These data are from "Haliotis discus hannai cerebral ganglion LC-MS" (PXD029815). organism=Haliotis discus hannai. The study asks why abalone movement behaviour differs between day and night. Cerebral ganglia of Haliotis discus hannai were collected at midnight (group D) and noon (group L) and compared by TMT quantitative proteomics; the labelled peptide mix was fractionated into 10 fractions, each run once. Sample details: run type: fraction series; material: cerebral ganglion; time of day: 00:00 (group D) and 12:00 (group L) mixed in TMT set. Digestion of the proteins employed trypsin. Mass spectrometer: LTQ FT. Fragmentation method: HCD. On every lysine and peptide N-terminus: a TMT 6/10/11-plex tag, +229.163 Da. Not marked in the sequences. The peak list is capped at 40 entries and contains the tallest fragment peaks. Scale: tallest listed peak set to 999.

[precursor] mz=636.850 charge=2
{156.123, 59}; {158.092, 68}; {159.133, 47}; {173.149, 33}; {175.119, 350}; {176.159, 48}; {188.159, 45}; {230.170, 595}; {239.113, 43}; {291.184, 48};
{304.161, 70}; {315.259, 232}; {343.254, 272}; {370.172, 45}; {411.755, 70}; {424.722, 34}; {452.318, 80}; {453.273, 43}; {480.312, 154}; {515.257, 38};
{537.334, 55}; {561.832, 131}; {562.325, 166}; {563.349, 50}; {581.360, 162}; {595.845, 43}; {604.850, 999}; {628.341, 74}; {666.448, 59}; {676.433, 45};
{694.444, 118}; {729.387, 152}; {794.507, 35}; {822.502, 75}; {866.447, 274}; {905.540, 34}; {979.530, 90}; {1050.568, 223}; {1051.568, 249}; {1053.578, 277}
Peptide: LHTIQM[Oxidation]ER
Conf.: 0.99
Runners-up: none
Share of listed intensity explained: 70% | Bonds covered: 7 of 7 | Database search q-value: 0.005 | Residues the ladder does not order: none
Fragment annotation:
604.850	prec-CH4SO^2
230.170	cleaved tag
175.119	y1
866.447	y7-CH4SO
343.254	b1
315.259	a1
581.360	b3
480.312	b2
729.387	y6-CH4SO
694.444	b4
452.318	a2
822.502	b5
628.341	prec-NH3^2
411.755	b5^2
304.161	y2
158.092	y1-NH3
666.448	a4
563.349	b3-H2O
676.433	b4-H2O
515.257	y4-CH4SO
794.507	a5
905.540	b6-CH4SO